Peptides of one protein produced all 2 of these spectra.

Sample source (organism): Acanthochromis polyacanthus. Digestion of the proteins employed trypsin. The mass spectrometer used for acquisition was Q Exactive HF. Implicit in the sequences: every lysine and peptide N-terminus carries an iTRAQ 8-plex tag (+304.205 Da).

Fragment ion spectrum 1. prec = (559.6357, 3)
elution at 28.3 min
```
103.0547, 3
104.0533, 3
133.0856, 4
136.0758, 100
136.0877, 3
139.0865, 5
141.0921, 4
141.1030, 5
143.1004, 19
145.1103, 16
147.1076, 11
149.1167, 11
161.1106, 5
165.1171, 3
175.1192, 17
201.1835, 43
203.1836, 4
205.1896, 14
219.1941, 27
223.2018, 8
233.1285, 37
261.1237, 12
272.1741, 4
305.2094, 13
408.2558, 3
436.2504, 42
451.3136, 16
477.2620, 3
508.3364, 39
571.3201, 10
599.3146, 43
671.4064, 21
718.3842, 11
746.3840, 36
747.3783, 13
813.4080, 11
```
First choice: MYFPYYGK [secure]
Peak identities:
```
103.0547, 3 = n/a
104.0533, 3 = imm. M
133.0856, 4 = n/a
136.0758, 100 = imm. Y
136.0877, 3 = n/a
139.0865, 5 = n/a
141.0921, 4 = n/a
141.1030, 5 = n/a
143.1004, 19 = n/a
145.1103, 16 = n/a
147.1076, 11 = n/a
149.1167, 11 = n/a
161.1106, 5 = n/a
165.1171, 3 = n/a
175.1192, 17 = n/a
201.1835, 43 = n/a
203.1836, 4 = n/a
205.1896, 14 = n/a
219.1941, 27 = n/a
223.2018, 8 = n/a
233.1285, 37 = int. PY-CO
261.1237, 12 = int. PY
272.1741, 4 = n/a
305.2094, 13 = tag ion
408.2558, 3 = a1
436.2504, 42 = b1
451.3136, 16 = y1
477.2620, 3 = n/a
508.3364, 39 = y2
571.3201, 10 = a2
599.3146, 43 = b2
671.4064, 21 = y3
718.3842, 11 = a3
746.3840, 36 = b3
747.3783, 13 = n/a
813.4080, 11 = n/a
```

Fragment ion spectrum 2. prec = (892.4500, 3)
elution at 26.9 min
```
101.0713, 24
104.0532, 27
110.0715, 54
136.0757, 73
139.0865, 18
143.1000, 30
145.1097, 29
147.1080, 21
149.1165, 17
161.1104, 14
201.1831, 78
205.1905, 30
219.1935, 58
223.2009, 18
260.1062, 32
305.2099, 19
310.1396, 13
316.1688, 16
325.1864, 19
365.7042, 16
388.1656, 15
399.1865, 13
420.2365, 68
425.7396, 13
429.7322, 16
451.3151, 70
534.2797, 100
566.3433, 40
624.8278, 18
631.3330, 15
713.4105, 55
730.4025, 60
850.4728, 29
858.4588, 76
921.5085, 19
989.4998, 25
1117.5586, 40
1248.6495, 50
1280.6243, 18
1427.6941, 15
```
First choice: DNPVQMQYFPTEAHFDK [secure]
Peak identities:
```
101.0713, 24 = imm. Q
104.0532, 27 = imm. M
110.0715, 54 = imm. H
136.0757, 73 = imm. Y
139.0865, 18 = n/a
143.1000, 30 = n/a
145.1097, 29 = n/a
147.1080, 21 = n/a
149.1165, 17 = n/a
161.1104, 14 = n/a
201.1831, 78 = n/a
205.1905, 30 = n/a
219.1935, 58 = n/a
223.2009, 18 = n/a
260.1062, 32 = int. QM
305.2099, 19 = tag ion
310.1396, 13 = n/a
316.1688, 16 = n/a
325.1864, 19 = int. PVQ
365.7042, 16 = n/a
388.1656, 15 = int. QMQ
399.1865, 13 = int. PTEA
420.2365, 68 = b1
425.7396, 13 = y4(2+)
429.7322, 16 = n/a
451.3151, 70 = y1
534.2797, 100 = b2
566.3433, 40 = y2
624.8278, 18 = y8(2+)
631.3330, 15 = b3
713.4105, 55 = y3
730.4025, 60 = b4
850.4728, 29 = y4
858.4588, 76 = b5
921.5085, 19 = y5
989.4998, 25 = b6
1117.5586, 40 = b7
1248.6495, 50 = y8
1280.6243, 18 = b8
1427.6941, 15 = b9
```

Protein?
Sodium/potassium-transporting ATPase subunit beta (A0A3Q1F2J2).

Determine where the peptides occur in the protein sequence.
DNPVQMQYFPTEAHFDK (197-213), MYFPYYGK (214-221).

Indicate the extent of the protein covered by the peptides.
They account for 25 of the protein's 279 residues (9%).